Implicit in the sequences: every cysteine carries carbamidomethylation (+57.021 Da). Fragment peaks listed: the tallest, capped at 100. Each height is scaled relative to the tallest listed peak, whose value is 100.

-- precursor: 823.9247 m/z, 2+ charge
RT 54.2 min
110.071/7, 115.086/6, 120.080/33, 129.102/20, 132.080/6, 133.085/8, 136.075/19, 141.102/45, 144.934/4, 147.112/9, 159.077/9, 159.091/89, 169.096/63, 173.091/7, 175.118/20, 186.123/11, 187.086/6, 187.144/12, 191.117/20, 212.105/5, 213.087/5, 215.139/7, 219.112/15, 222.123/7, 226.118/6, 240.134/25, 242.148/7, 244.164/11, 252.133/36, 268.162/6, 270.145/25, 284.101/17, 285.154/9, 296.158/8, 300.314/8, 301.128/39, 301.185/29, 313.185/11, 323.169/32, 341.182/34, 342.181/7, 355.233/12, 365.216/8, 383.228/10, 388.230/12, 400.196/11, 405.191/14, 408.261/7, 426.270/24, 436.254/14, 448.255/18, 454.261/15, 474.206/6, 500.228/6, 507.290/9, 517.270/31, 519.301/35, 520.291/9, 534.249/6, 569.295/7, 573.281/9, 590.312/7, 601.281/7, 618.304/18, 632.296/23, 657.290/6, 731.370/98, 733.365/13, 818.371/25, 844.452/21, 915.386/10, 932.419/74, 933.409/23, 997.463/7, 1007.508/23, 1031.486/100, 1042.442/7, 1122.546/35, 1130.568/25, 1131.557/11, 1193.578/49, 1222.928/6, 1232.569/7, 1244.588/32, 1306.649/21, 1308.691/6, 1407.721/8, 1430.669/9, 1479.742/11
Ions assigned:
y1 +K	147.112
y2 +P	244.164
y3 +G	301.185
y4 +F	448.255
y5 +A	519.301
y7 +PD	731.370
y8 +L	844.452
y9 +Y	1007.508
y10 +D	1122.546
y11 +A	1193.578
y12 +L	1306.649
y13 +T	1407.721
b2 +AP	169.096
b3 +A	240.134
b4 +T	341.182
b5 +L	454.261
y1-H2O	129.102
b3-H2O	222.123
b4-H2O	323.169
b5-H2O	436.254
b6-H2O	507.290
a2	141.102
a4	313.185
a5	426.270
int(PAT-H2O)	252.133
int(PAT)	270.145
int(PATL)	383.228
int(PATLAD)	569.295
imm(F)	120.080
imm(Y)	136.075
Leading candidate: APATLADYLPDAFGPK (0.99)
Molecular formula: C77H115N17O23
Calculated monoisotopic mass: 1645.8352 Da
Backbone bonds with an ion: 13 of 15
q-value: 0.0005
Stretches of unproven order: A1-P2, P10-D11
Probably co-isolated: AFWNVVNWDEAAAR/2 at m/z 824.90, with y1 175.118, b2 219.112, y4 388.230, b3 405.191, y5 517.270, b5 618.304, y6 632.296, y7 818.371, y8 932.419, y9 1031.486, y12 1430.669

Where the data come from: The protein sample was treated with trypsin for digestion. The mass spectrometer was Q Exactive HF-X.